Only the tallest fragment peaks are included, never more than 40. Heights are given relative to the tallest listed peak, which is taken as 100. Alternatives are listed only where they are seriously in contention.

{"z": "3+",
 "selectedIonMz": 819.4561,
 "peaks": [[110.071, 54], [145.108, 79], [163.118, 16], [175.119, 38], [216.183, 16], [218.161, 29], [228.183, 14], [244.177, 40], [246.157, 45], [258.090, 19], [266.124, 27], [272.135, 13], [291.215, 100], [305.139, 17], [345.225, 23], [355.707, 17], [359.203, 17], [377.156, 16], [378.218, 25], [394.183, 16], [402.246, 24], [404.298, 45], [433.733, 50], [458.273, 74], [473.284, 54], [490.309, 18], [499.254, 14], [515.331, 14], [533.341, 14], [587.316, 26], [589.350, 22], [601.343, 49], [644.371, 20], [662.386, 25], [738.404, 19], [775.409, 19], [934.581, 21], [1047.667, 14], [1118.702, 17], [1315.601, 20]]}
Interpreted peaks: 291.22 y1 +K[iTRAQ4plex] | 404.30 y2 +I | 533.34 y3 +E | 662.39 y4 +E | 934.58 y5 +K[iTRAQ4plex] | 1047.67 y6 +L | 1118.70 y7 +A | 246.16 b1 +[iTRAQ4plex]-T | 345.23 b2 +V | 473.28 b3 +Q | 601.34 b4 +Q | 738.40 b5 +H | 433.73 b6^2 +Q | 499.25 b7^2 +M | 515.33 y3-H2O | 644.37 y4-H2O | 218.16 a1 | 266.12 int. QH | 394.18 int. QQH | 402.25 int. K[iTRAQ4plex]E | 110.07 immonium H | 145.11 intact tag
Candidates:
  [iTRAQ4plex]-TVQQHQMVNQALK[iTRAQ4plex]EEIK[iTRAQ4plex], probability 99%
Modifications: an iTRAQ 4-plex tag on the N-terminus, an iTRAQ 4-plex tag on K13 and an iTRAQ 4-plex tag on K17
Formula: C98[13C]9H182N29[15N]3O31S
Error: -4.8 ppm
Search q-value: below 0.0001
Organism: Mus musculus

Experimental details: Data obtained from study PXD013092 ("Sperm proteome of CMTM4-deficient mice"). The sample was prepared from Mus musculus. The sample: material: sperm; itraq mix: Cmtm4 knockout and wild type. Protease used: trypsin. Mass spectrometer: Q Exactive.